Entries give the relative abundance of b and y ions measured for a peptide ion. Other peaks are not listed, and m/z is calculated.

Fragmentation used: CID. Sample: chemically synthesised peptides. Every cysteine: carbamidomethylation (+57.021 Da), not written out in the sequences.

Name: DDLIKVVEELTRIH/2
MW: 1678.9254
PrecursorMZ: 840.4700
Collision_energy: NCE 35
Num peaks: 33
269.16 8 y2
344.15 37 b3
392.23 1 b7 2+
425.26 14 y3
449.24 1 y7 2+
457.23 21 b4
521.28 1 b9 2+
526.31 24 y4
548.31 1 y9 2+
585.32 7 b5
612.36 33 y10 2+
628.34 1 b11 2+
639.39 22 y5
668.90 16 y11 2+
684.39 42 b6
706.39 43 b12 2+
725.44 42 y12 2+
762.94 67 b13 2+
768.44 41 y6
782.96 56 y13 2+
783.46 56 b7
897.48 52 y7
912.50 14 b8
996.55 100 y8
1041.55 6 b9
1095.62 73 y9
1154.63 7 b10
1223.71 34 y10
1255.68 5 b11
1336.79 2 y11
1411.78 24 b12
1449.88 1 y12
1524.86 42 b13

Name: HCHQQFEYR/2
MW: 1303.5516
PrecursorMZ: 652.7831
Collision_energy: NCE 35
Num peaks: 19
282.11 2 b4 2+
298.10 54 b2
338.18 41 y2
346.14 1 b5 2+
435.16 5 b3
467.22 6 y3
484.20 2 b7 2+
504.24 16 y7 2+
563.21 8 b4
584.25 100 y8 2+
614.29 18 y4
691.27 5 b5
742.35 12 y5
838.34 6 b6
870.41 27 y6
967.38 34 b7
1007.47 90 y7
1130.45 3 b8
1167.50 7 y8

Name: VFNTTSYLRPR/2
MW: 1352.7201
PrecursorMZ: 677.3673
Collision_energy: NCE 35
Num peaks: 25
247.14 13 b2
272.17 61 y2
352.71 6 y5 2+
361.19 15 b3
396.23 9 y6 2+
428.27 17 y3
446.75 10 y7 2+
462.23 12 b4
497.28 19 y8 2+
541.36 20 y4
554.30 61 y9 2+
563.28 11 b5
590.31 4 b10 2+
627.83 85 y10 2+
650.31 15 b6
704.42 16 y5
791.45 47 y6
813.38 3 b7
892.50 33 y7
926.46 2 b8
993.55 19 y8
1082.56 100 b9
1107.59 25 y9
1179.62 21 b10
1254.66 1 y10

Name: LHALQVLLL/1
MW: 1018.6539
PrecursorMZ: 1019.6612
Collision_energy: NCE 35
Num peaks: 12
322.19 2 b3
358.27 1 y3
435.27 1 b4
457.34 1 y4
563.33 5 b5
585.40 1 y5
662.40 21 b6
698.48 1 y6
769.52 1 y7
775.48 46 b7
888.57 100 b8
906.58 2 y8

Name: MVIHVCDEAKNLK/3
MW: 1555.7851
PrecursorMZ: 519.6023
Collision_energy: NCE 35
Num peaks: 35
147.11 1 y1
231.12 10 b2
241.13 1 b4 2+
260.20 1 y2
287.19 6 y5 2+
290.67 1 b5 2+
344.20 2 b3
351.71 4 y6 2+
370.68 1 b6 2+
374.24 3 y3
409.22 2 y7 2+
481.26 6 b4
489.24 5 y8 2+
502.33 9 y4
528.24 1 b9 2+
538.77 10 y9 2+
573.37 4 y5
580.33 3 b5
592.28 1 b10 2+
607.30 39 y10 2+
649.30 2 b11 2+
663.85 100 y11 2+
702.41 3 y6
705.85 4 b12 2+
713.38 29 y12 2+
740.36 1 b6
817.44 2 y7
855.39 8 b7
977.47 2 y8
984.43 2 b8
1055.46 1 b9
1076.54 3 y9
1183.56 1 b10
1213.60 1 y10
1297.60 1 b11

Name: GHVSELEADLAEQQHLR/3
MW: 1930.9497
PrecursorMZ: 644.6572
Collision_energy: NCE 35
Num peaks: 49
191.10 1 b4 2+
195.09 9 b2
213.13 1 y3 2+
255.62 1 b5 2+
277.16 1 y4 2+
288.20 4 y2
294.16 13 b3
312.16 1 b6 2+
341.19 1 y5 2+
376.68 1 b7 2+
381.19 2 b4
405.71 2 y6 2+
425.26 8 y3
441.23 4 y7 2+
469.71 2 b9 2+
497.78 13 y8 2+
510.23 3 b5
526.26 2 b10 2+
553.32 7 y4
555.29 4 y9 2+
561.77 1 b11 2+
590.81 6 y10 2+
623.31 5 b6
626.30 7 b12 2+
655.33 3 y11 2+
681.38 10 y5
690.33 1 b13 2+
711.87 12 y12 2+
752.36 4 b7
754.35 1 b14 2+
776.39 10 y13 2+
810.42 15 y6
819.91 89 y14 2+
822.88 7 b15 2+
823.39 7 b8
869.44 100 y15 2+
879.43 7 b16 2+
881.46 13 y7
938.42 11 b9
994.54 3 y8
1051.51 4 b10
1109.57 2 y9
1122.54 2 b11
1180.61 2 y10
1251.59 1 b12
1309.65 1 y11
1379.64 1 b13
1422.73 1 y12
1507.70 1 b14

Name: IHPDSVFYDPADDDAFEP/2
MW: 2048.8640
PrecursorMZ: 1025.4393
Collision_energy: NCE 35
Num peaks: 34
348.20 1 b3
392.18 1 y3
463.22 1 y4
463.23 1 b4
550.26 1 b5
578.25 1 y5
649.33 2 b6
679.31 1 b12 2+
693.27 1 y6
794.33 1 b14 2+
796.40 3 b7
808.30 1 y7
829.85 4 b15 2+
879.34 1 y8
903.39 10 b16 2+
959.46 16 b8
967.91 100 b17 2+
976.39 19 y9
1074.49 21 b9
1091.42 4 y10
1171.54 1 b10
1242.58 1 b11
1254.48 1 y11
1357.61 2 b12
1401.55 2 y12
1472.63 1 b13
1500.62 1 y13
1587.65 2 y14
1587.66 2 b14
1658.70 2 b15
1799.73 1 y16
1805.77 6 b16
1934.81 1 b17
1936.79 1 y17

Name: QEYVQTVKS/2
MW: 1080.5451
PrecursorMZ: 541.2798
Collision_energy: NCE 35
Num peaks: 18
234.14 33 y2
258.11 11 b2
331.20 4 y6 2+
333.21 12 y3
412.73 20 y7 2+
421.17 8 b3
434.26 76 y4
477.25 2 y8 2+
488.76 23 b8 2+
520.24 6 b4
562.32 100 y5
648.30 4 b5
661.39 29 y6
749.35 2 b6
824.45 39 y7
848.41 19 b7
953.49 1 y8
976.51 1 b8

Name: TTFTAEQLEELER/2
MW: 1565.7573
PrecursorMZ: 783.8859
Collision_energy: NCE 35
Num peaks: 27
304.16 18 y2
350.17 2 b3
417.25 28 y3
451.22 9 b4
458.74 1 y7 2+
522.26 8 b5
523.26 3 y8 2+
546.29 62 y4
558.78 2 y9 2+
609.30 3 y10 2+
651.30 12 b6
675.33 78 y5
682.84 100 y11 2+
733.36 2 y12 2+
779.36 1 b7
788.41 30 y6
892.44 27 b8
916.47 54 y7
1021.48 24 b9
1045.52 89 y8
1116.55 47 y9
1150.53 16 b10
1217.60 37 y10
1263.61 13 b11
1364.67 13 y11
1392.65 14 b12
1465.72 1 y12

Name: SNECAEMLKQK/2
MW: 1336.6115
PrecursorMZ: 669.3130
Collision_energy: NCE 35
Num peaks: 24
202.08 11 b2
275.17 19 y2
324.20 1 y5 2+
331.12 19 b3
403.27 39 y3
424.24 4 y7 2+
491.16 9 b4
504.25 54 y8 2+
516.35 38 y4
532.23 1 b9 2+
562.19 22 b5
568.78 84 y9 2+
596.26 16 b10 2+
625.80 49 y10 2+
647.39 75 y5
691.24 9 b6
776.43 57 y6
822.28 15 b7
847.47 75 y7
935.36 31 b8
1007.50 72 y8
1063.45 6 b9
1136.54 29 y9
1191.51 100 b10

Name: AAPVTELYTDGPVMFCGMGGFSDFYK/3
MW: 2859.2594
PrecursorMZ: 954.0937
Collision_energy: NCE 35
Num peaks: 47
310.18 6 y2
339.20 5 b4
440.25 2 b5
457.24 10 y3
526.23 2 y9 2+
554.74 7 y10 2+
569.29 13 b6
572.27 22 y4
634.76 13 y11 2+
659.30 45 y5
682.38 37 b7
708.29 34 y12 2+
773.81 46 y13 2+
806.37 20 y6
823.35 5 y14 2+
845.44 62 b8
863.39 48 y7
871.87 15 y15 2+
900.38 82 y16 2+
920.41 100 y8
946.49 1 b9
957.90 1 y17 2+
1008.42 86 y18 2+
1051.46 19 y9
1061.52 45 b10
1089.95 67 y19 2+
1108.48 43 y10
1118.54 16 b11
1146.49 32 y20 2+
1211.02 6 y21 2+
1215.59 5 b12
1261.54 18 y22 2+
1268.51 29 y11
1311.07 6 y23 2+
1314.66 36 b13
1395.12 1 y25 2+
1415.58 15 y12
1445.70 25 b14
1546.62 7 y13
1592.77 9 b15
1742.74 1 y15
1752.80 2 b16
1799.76 1 y16
1809.82 2 b17
1914.79 1 y17
1940.86 1 b18
1997.88 1 b19

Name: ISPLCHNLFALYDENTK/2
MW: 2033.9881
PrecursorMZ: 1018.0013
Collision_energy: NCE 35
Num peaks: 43
298.18 1 b3
362.20 1 y3
411.26 1 b4
468.24 1 b8 2+
477.23 1 y8 2+
491.25 6 y4
550.77 1 y9 2+
571.29 1 b5
577.29 1 b10 2+
606.27 6 y5
607.31 1 y10 2+
633.84 1 b11 2+
664.33 1 y11 2+
708.35 3 b6
715.37 1 b12 2+
732.86 1 y12 2+
769.34 14 y6
812.87 9 y13 2+
822.39 4 b7
837.40 1 b14 2+
869.42 1 y14 2+
882.42 12 y7
894.42 1 b15 2+
917.94 100 y15 2+
935.48 9 b8
944.95 2 b16 2+
953.46 16 y8
961.46 11 y16 2+
1082.55 8 b9
1100.53 13 y9
1153.58 8 b10
1213.61 6 y10
1266.67 10 b11
1327.65 10 y11
1429.73 7 b12
1464.71 10 y12
1544.76 6 b13
1624.74 4 y13
1673.80 2 b14
1737.83 1 y14
1787.84 1 b15
1834.88 1 y15
1888.89 1 b16

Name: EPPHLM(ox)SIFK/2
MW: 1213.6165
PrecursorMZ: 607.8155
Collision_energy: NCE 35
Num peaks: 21
227.10 3 b2
294.18 5 y2
321.17 1 y5 2+
324.16 2 b3
361.17 1 b6 2+
407.27 2 y3
446.24 4 y7 2+
461.21 8 b4
461.23 8 b8 2+
494.77 87 y8 2+
534.76 2 b9 2+
543.29 100 y9 2+
574.30 7 b5
641.33 12 y5
721.33 2 b6
754.42 7 y6
891.48 3 y7
921.45 1 b8
988.53 11 y8
1068.52 8 b9
1085.58 3 y9

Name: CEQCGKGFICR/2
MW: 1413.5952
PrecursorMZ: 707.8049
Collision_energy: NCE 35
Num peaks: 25
290.08 9 b2
335.15 12 y2
418.14 15 b3
419.22 5 y7 2+
448.23 16 y3
484.19 1 b8 2+
499.24 6 y8 2+
540.73 2 b9 2+
563.27 21 y9 2+
578.17 16 b4
595.30 16 y4
620.75 3 b10 2+
627.79 10 y10 2+
635.19 15 b5
652.32 100 y5
763.29 12 b6
780.42 13 y6
820.31 6 b7
837.44 45 y7
967.38 9 b8
997.47 34 y8
1080.46 9 b9
1125.53 13 y9
1240.49 10 b10
1254.57 1 y10